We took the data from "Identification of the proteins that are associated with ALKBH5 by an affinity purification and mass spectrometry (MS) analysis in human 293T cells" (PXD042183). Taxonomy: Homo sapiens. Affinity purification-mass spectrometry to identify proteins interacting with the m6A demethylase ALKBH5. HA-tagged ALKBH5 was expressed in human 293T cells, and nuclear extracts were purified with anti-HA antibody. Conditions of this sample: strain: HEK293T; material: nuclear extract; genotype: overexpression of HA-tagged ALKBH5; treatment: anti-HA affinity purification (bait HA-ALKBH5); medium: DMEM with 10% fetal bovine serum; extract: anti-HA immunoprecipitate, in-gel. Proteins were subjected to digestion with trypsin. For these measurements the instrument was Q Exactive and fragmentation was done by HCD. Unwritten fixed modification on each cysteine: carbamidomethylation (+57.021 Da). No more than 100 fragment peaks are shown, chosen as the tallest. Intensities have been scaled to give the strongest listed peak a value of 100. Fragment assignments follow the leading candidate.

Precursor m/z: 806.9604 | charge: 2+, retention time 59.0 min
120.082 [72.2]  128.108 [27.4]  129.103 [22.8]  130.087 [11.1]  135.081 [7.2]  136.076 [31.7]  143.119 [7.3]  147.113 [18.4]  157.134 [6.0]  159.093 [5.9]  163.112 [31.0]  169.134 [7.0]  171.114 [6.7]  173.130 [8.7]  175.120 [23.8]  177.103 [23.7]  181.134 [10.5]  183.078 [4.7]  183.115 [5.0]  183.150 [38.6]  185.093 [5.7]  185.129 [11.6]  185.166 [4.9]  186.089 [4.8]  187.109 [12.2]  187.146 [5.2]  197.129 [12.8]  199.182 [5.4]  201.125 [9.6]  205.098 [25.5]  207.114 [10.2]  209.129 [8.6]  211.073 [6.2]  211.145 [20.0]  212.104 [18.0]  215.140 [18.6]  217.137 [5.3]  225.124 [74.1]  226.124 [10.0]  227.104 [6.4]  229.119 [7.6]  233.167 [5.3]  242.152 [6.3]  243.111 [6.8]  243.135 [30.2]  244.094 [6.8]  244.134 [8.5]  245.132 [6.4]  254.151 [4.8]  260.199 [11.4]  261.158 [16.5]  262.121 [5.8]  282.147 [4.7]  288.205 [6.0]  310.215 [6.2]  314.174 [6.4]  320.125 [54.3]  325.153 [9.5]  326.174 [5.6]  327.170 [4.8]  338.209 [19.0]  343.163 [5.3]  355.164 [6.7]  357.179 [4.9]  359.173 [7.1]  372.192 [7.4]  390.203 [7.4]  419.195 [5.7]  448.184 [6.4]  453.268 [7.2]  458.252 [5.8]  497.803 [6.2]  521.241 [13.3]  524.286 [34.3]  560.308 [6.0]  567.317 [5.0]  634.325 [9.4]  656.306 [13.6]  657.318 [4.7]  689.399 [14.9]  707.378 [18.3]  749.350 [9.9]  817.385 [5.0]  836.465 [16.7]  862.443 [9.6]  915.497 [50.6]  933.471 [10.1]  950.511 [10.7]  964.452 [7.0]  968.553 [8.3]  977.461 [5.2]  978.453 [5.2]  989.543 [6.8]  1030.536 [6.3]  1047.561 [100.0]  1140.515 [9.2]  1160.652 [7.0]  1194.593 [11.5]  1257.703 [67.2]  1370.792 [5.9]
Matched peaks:
y1: 175.12
y2: 288.21
y6: 689.40
y7: 836.47
y8: 950.51
y9: 1047.56
y9^2+: 524.29
y10: 1160.65
y11: 1257.70
y12: 1370.79
b2: 243.14
b4: 453.27
y8-17: 933.47
y9-17: 1030.54
b2-18: 225.12
b3-18: 338.21
a1: 128.11
a2: 215.14
int PNF: 359.17
imm. F: 120.08
Leading candidate: [Acetyl]-ISLPLPNFSSLNLR - 85%
Elemental formula: C74H121N19O21 | Calculated mass: 1611.8984 Da | Mass error: +4.8 ppm | Bond coverage: 9 of 13 | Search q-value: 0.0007 | Observed mass: 1611.906 Da | Residues the ladder does not order: I1-S2, S9-N12